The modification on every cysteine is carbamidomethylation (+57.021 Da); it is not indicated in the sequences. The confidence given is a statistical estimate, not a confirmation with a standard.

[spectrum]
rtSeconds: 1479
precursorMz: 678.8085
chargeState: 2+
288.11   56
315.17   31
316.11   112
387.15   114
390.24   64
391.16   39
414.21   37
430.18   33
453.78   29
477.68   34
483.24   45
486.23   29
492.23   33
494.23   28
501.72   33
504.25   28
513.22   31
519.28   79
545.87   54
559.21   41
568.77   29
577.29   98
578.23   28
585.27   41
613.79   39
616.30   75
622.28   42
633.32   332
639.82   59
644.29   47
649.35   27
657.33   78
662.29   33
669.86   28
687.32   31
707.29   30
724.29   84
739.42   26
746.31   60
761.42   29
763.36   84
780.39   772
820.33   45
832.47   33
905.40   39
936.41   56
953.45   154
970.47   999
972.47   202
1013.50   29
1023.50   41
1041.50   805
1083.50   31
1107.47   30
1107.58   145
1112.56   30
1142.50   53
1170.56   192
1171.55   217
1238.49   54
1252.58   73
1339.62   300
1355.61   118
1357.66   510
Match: not identified
Measured neutral mass: 1355.602 Da

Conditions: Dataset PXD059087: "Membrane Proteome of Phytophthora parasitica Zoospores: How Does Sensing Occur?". The sample under study is from Phytophthora nicotianae. The sample: material: zoospore cell body membrane fraction; time: zoospore stage; medium: V8 liquid medium, then 2% water agar for 7 days, zoospores released in water; extract: membrane-enriched (Mem-PER), SDS-PAGE gel band in-gel tryptic digest. Digestion enzyme: trypsin. Instrument of acquisition: timsTOF Pro.